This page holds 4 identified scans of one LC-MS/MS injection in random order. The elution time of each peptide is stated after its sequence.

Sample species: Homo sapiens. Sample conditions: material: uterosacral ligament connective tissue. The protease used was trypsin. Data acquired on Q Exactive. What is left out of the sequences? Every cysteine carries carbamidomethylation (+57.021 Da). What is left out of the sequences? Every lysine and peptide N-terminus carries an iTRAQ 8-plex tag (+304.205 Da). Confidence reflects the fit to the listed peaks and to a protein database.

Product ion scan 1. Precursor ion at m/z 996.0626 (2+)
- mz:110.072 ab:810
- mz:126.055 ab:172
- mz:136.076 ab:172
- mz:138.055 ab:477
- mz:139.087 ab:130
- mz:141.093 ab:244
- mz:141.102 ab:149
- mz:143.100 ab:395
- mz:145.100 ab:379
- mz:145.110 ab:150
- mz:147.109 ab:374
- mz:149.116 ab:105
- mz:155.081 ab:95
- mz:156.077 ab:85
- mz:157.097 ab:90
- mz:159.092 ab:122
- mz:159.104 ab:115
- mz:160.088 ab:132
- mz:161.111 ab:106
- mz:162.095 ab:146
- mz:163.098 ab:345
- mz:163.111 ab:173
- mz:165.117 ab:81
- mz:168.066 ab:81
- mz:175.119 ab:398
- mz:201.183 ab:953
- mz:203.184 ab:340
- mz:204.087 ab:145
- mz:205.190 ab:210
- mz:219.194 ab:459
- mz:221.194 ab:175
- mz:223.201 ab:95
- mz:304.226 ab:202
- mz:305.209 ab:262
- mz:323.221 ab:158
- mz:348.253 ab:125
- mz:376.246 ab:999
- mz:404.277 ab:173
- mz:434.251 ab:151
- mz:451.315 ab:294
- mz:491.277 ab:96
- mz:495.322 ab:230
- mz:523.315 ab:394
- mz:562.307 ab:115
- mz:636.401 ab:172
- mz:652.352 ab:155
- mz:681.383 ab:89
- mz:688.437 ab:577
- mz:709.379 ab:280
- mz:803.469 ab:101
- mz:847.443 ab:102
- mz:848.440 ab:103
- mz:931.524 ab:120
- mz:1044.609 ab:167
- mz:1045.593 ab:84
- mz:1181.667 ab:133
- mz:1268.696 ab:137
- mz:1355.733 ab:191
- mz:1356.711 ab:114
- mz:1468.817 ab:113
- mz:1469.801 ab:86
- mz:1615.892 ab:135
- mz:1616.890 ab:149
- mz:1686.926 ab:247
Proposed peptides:
1) AFLSSHLQDLSTIVR: firm
Explained peaks:
- mz:110.072 ab:810 (imm. H)
- mz:126.055 ab:172 (?)
- mz:136.076 ab:172 (?)
- mz:138.055 ab:477 (?)
- mz:139.087 ab:130 (?)
- mz:141.093 ab:244 (?)
- mz:141.102 ab:149 (?)
- mz:143.100 ab:395 (?)
- mz:145.100 ab:379 (?)
- mz:145.110 ab:150 (?)
- mz:147.109 ab:374 (?)
- mz:149.116 ab:105 (?)
- mz:155.081 ab:95 (?)
- mz:156.077 ab:85 (?)
- mz:157.097 ab:90 (?)
- mz:159.092 ab:122 (?)
- mz:159.104 ab:115 (?)
- mz:160.088 ab:132 (?)
- mz:161.111 ab:106 (?)
- mz:162.095 ab:146 (?)
- mz:163.098 ab:345 (?)
- mz:163.111 ab:173 (?)
- mz:165.117 ab:81 (?)
- mz:168.066 ab:81 (?)
- mz:175.119 ab:398 (y1)
- mz:201.183 ab:953 (?)
- mz:203.184 ab:340 (?)
- mz:204.087 ab:145 (?)
- mz:205.190 ab:210 (?)
- mz:219.194 ab:459 (?)
- mz:221.194 ab:175 (?)
- mz:223.201 ab:95 (?)
- mz:304.226 ab:202 (?)
- mz:305.209 ab:262 (?)
- mz:323.221 ab:158 (?)
- mz:348.253 ab:125 (a1)
- mz:376.246 ab:999 (?)
- mz:404.277 ab:173 (?)
- mz:434.251 ab:151 (?)
- mz:451.315 ab:294 (?)
- mz:491.277 ab:96 (?)
- mz:495.322 ab:230 (a2)
- mz:523.315 ab:394 (b2)
- mz:562.307 ab:115 (?)
- mz:636.401 ab:172 (b3)
- mz:652.352 ab:155 (b9++)
- mz:681.383 ab:89 (?)
- mz:688.437 ab:577 (y6)
- mz:709.379 ab:280 (?)
- mz:803.469 ab:101 (y7)
- mz:847.443 ab:102 (?)
- mz:848.440 ab:103 (?)
- mz:931.524 ab:120 (y8)
- mz:1044.609 ab:167 (y9)
- mz:1045.593 ab:84 (?)
- mz:1181.667 ab:133 (y10)
- mz:1268.696 ab:137 (y11)
- mz:1355.733 ab:191 (y12)
- mz:1356.711 ab:114 (?)
- mz:1468.817 ab:113 (y13)
- mz:1469.801 ab:86 (?)
- mz:1615.892 ab:135 (y14)
- mz:1616.890 ab:149 (y14 isotope)
- mz:1686.926 ab:247 (?)
RT: 63.7 min

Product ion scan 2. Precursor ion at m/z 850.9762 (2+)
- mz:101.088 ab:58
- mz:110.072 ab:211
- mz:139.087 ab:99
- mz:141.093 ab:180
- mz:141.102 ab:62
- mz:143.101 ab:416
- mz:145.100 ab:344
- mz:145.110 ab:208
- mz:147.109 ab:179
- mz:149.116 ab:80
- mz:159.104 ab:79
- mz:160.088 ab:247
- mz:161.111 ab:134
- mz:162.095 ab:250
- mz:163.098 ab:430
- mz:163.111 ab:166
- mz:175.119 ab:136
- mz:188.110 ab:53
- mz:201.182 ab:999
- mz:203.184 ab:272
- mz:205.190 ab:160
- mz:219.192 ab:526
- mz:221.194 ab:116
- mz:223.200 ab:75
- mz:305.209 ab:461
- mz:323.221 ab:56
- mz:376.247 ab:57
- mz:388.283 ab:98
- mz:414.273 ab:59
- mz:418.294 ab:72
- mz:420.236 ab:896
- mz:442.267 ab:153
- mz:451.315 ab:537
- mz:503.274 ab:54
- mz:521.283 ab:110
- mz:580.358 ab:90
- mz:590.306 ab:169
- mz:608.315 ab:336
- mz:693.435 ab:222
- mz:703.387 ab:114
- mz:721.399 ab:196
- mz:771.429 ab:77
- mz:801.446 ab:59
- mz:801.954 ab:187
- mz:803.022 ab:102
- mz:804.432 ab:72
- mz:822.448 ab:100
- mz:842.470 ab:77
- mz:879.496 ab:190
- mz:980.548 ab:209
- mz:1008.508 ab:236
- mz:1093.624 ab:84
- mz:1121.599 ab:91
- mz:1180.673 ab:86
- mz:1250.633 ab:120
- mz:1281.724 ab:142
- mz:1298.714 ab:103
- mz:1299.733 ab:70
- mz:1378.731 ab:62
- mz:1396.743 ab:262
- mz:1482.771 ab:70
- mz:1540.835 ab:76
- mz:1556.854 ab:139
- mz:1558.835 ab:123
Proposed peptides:
1) DTSITGELEK: firm
Explained peaks:
- mz:101.088 ab:58 (?)
- mz:110.072 ab:211 (?)
- mz:139.087 ab:99 (?)
- mz:141.093 ab:180 (?)
- mz:141.102 ab:62 (?)
- mz:143.101 ab:416 (?)
- mz:145.100 ab:344 (?)
- mz:145.110 ab:208 (?)
- mz:147.109 ab:179 (?)
- mz:149.116 ab:80 (?)
- mz:159.104 ab:79 (?)
- mz:160.088 ab:247 (?)
- mz:161.111 ab:134 (?)
- mz:162.095 ab:250 (?)
- mz:163.098 ab:430 (?)
- mz:163.111 ab:166 (?)
- mz:175.119 ab:136 (?)
- mz:188.110 ab:53 (?)
- mz:201.182 ab:999 (?)
- mz:203.184 ab:272 (?)
- mz:205.190 ab:160 (?)
- mz:219.192 ab:526 (?)
- mz:221.194 ab:116 (?)
- mz:223.200 ab:75 (?)
- mz:305.209 ab:461 (whole tag)
- mz:323.221 ab:56 (?)
- mz:376.247 ab:57 (?)
- mz:388.283 ab:98 (?)
- mz:414.273 ab:59 (?)
- mz:418.294 ab:72 (?)
- mz:420.236 ab:896 (b1)
- mz:442.267 ab:153 (?)
- mz:451.315 ab:537 (y1)
- mz:503.274 ab:54 (b2-H2O)
- mz:521.283 ab:110 (b2)
- mz:580.358 ab:90 (y2)
- mz:590.306 ab:169 (b3-H2O)
- mz:608.315 ab:336 (b3)
- mz:693.435 ab:222 (y3)
- mz:703.387 ab:114 (b4-H2O)
- mz:721.399 ab:196 (b4)
- mz:771.429 ab:77 (?)
- mz:801.446 ab:59 (?)
- mz:801.954 ab:187 (?)
- mz:803.022 ab:102 (?)
- mz:804.432 ab:72 (b5-H2O)
- mz:822.448 ab:100 (b5)
- mz:842.470 ab:77 (precursor-NH3++)
- mz:879.496 ab:190 (y5)
- mz:980.548 ab:209 (y6)
- mz:1008.508 ab:236 (b7)
- mz:1093.624 ab:84 (y7)
- mz:1121.599 ab:91 (b8)
- mz:1180.673 ab:86 (y8)
- mz:1250.633 ab:120 (b9)
- mz:1281.724 ab:142 (y9)
- mz:1298.714 ab:103 (?)
- mz:1299.733 ab:70 (?)
- mz:1378.731 ab:62 (?)
- mz:1396.743 ab:262 (?)
- mz:1482.771 ab:70 (?)
- mz:1540.835 ab:76 (?)
- mz:1556.854 ab:139 (?)
- mz:1558.835 ab:123 (?)
RT: 37.1 min

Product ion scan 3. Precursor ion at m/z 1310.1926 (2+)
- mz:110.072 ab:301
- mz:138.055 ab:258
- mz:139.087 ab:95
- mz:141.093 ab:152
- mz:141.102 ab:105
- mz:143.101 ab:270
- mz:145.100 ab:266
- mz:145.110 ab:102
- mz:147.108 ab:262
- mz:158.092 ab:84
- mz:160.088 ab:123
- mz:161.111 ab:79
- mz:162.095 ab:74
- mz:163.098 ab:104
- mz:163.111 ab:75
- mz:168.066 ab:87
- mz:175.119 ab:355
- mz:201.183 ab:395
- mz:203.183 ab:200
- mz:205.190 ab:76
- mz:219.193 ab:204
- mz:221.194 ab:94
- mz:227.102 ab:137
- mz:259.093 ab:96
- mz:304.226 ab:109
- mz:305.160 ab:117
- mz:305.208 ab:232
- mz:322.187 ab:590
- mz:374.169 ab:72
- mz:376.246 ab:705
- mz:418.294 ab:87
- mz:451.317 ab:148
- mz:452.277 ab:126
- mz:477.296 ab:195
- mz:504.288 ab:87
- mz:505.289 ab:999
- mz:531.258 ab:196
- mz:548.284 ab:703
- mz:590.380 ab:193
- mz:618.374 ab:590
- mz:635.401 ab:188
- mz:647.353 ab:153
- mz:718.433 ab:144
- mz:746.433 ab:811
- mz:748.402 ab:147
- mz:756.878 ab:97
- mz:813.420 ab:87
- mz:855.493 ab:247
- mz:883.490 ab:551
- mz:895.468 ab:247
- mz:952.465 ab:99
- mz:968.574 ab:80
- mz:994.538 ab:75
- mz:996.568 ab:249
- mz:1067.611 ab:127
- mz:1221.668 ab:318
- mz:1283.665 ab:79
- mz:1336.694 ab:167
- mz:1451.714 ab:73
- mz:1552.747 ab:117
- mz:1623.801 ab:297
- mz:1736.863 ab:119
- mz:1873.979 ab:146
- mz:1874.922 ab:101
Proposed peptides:
1) AELQHIATDDNLVFTVPEFR: firm
Explained peaks:
- mz:110.072 ab:301 (imm. H)
- mz:138.055 ab:258 (?)
- mz:139.087 ab:95 (?)
- mz:141.093 ab:152 (?)
- mz:141.102 ab:105 (?)
- mz:143.101 ab:270 (?)
- mz:145.100 ab:266 (?)
- mz:145.110 ab:102 (?)
- mz:147.108 ab:262 (?)
- mz:158.092 ab:84 (y1-NH3)
- mz:160.088 ab:123 (?)
- mz:161.111 ab:79 (?)
- mz:162.095 ab:74 (?)
- mz:163.098 ab:104 (?)
- mz:163.111 ab:75 (?)
- mz:168.066 ab:87 (?)
- mz:175.119 ab:355 (y1)
- mz:201.183 ab:395 (?)
- mz:203.183 ab:200 (?)
- mz:205.190 ab:76 (?)
- mz:219.193 ab:204 (?)
- mz:221.194 ab:94 (?)
- mz:227.102 ab:137 (int PE)
- mz:259.093 ab:96 (?)
- mz:304.226 ab:109 (?)
- mz:305.160 ab:117 (y2-NH3)
- mz:305.208 ab:232 (?)
- mz:322.187 ab:590 (y2)
- mz:374.169 ab:72 (int PEF)
- mz:376.246 ab:705 (b1)
- mz:418.294 ab:87 (?)
- mz:451.317 ab:148 (?)
- mz:452.277 ab:126 (?)
- mz:477.296 ab:195 (a2)
- mz:504.288 ab:87 (?)
- mz:505.289 ab:999 (b2)
- mz:531.258 ab:196 (y4-NH3)
- mz:548.284 ab:703 (y4)
- mz:590.380 ab:193 (a3)
- mz:618.374 ab:590 (b3)
- mz:635.401 ab:188 (?)
- mz:647.353 ab:153 (y5)
- mz:718.433 ab:144 (a4)
- mz:746.433 ab:811 (b4)
- mz:748.402 ab:147 (y6)
- mz:756.878 ab:97 (b11++)
- mz:813.420 ab:87 (b12++)
- mz:855.493 ab:247 (a5)
- mz:883.490 ab:551 (b5)
- mz:895.468 ab:247 (y7)
- mz:952.465 ab:99 (?)
- mz:968.574 ab:80 (a6)
- mz:994.538 ab:75 (y8)
- mz:996.568 ab:249 (b6)
- mz:1067.611 ab:127 (b7)
- mz:1221.668 ab:318 (y10)
- mz:1283.665 ab:79 (b9)
- mz:1336.694 ab:167 (y11)
- mz:1451.714 ab:73 (y12)
- mz:1552.747 ab:117 (y13)
- mz:1623.801 ab:297 (y14)
- mz:1736.863 ab:119 (y15)
- mz:1873.979 ab:146 (y16)
- mz:1874.922 ab:101 (?)
RT: 69.3 min

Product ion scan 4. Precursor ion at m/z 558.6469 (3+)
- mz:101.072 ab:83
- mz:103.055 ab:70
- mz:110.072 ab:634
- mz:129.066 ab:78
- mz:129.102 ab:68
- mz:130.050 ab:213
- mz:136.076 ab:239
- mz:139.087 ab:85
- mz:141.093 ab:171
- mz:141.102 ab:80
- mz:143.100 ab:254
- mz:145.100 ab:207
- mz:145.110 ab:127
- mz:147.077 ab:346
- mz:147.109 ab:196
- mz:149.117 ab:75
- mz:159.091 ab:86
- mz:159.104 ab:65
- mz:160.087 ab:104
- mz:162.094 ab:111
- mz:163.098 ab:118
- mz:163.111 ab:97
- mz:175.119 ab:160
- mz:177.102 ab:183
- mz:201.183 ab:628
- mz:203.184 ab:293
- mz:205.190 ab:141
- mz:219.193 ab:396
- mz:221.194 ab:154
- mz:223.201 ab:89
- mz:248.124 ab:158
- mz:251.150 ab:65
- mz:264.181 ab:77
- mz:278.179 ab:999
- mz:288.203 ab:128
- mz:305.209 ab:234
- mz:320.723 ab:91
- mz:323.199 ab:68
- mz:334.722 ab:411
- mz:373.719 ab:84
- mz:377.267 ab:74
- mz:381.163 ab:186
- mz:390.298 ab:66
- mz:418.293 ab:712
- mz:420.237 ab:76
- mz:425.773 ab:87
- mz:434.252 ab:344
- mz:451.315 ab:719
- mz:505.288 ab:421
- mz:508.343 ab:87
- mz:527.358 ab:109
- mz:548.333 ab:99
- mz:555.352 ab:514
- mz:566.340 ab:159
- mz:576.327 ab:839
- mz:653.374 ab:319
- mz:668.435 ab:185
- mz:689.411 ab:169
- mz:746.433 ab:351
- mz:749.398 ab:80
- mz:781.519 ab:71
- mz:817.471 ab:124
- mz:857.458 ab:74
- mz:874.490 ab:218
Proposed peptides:
1) EAALGAGFSDK: firm
Explained peaks:
- mz:101.072 ab:83 (?)
- mz:103.055 ab:70 (?)
- mz:110.072 ab:634 (?)
- mz:129.066 ab:78 (?)
- mz:129.102 ab:68 (?)
- mz:130.050 ab:213 (?)
- mz:136.076 ab:239 (?)
- mz:139.087 ab:85 (?)
- mz:141.093 ab:171 (?)
- mz:141.102 ab:80 (?)
- mz:143.100 ab:254 (?)
- mz:145.100 ab:207 (?)
- mz:145.110 ab:127 (?)
- mz:147.077 ab:346 (?)
- mz:147.109 ab:196 (?)
- mz:149.117 ab:75 (?)
- mz:159.091 ab:86 (?)
- mz:159.104 ab:65 (?)
- mz:160.087 ab:104 (?)
- mz:162.094 ab:111 (?)
- mz:163.098 ab:118 (?)
- mz:163.111 ab:97 (?)
- mz:175.119 ab:160 (?)
- mz:177.102 ab:183 (?)
- mz:201.183 ab:628 (?)
- mz:203.184 ab:293 (?)
- mz:205.190 ab:141 (?)
- mz:219.193 ab:396 (?)
- mz:221.194 ab:154 (?)
- mz:223.201 ab:89 (?)
- mz:248.124 ab:158 (?)
- mz:251.150 ab:65 (?)
- mz:264.181 ab:77 (?)
- mz:278.179 ab:999 (?)
- mz:288.203 ab:128 (?)
- mz:305.209 ab:234 (whole tag)
- mz:320.723 ab:91 (?)
- mz:323.199 ab:68 (?)
- mz:334.722 ab:411 (?)
- mz:373.719 ab:84 (?)
- mz:377.267 ab:74 (?)
- mz:381.163 ab:186 (?)
- mz:390.298 ab:66 (?)
- mz:418.293 ab:712 (?)
- mz:420.237 ab:76 (?)
- mz:425.773 ab:87 (?)
- mz:434.252 ab:344 (b1)
- mz:451.315 ab:719 (y1)
- mz:505.288 ab:421 (b2)
- mz:508.343 ab:87 (?)
- mz:527.358 ab:109 (?)
- mz:548.333 ab:99 (a3)
- mz:555.352 ab:514 (?)
- mz:566.340 ab:159 (y2)
- mz:576.327 ab:839 (b3)
- mz:653.374 ab:319 (y3)
- mz:668.435 ab:185 (?)
- mz:689.411 ab:169 (b4)
- mz:746.433 ab:351 (b5)
- mz:749.398 ab:80 (?)
- mz:781.519 ab:71 (?)
- mz:817.471 ab:124 (b6)
- mz:857.458 ab:74 (y5)
- mz:874.490 ab:218 (b7)
RT: 38.5 min